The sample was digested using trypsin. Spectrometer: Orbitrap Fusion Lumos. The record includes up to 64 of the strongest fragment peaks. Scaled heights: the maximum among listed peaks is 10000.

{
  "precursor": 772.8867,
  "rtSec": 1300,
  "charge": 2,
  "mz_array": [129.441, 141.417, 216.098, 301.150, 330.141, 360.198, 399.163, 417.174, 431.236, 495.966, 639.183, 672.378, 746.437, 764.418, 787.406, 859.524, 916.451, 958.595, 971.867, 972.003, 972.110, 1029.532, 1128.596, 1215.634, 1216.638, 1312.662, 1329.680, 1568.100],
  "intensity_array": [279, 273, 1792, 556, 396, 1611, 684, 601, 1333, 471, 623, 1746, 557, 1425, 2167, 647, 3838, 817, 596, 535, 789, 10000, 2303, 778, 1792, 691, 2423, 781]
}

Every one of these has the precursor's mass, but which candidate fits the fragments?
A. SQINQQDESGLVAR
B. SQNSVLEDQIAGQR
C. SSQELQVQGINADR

The answer is B. Matched b and y fragment ions: 2 for A, 12 for B and 0 for C.

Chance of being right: 0.99
Fragment assignments: 216.10 = b2 | 301.15 = int(NSV) | 330.14 = b3 | 360.20 = y3 | 399.16 = b4-H2O | 417.17 = b4 | 431.24 = y4 | 672.38 = y6 | 787.41 = y7 | 916.45 = y8 | 1029.53 = y9 | 1128.60 = y10 | 1215.63 = y11 | 1329.68 = y12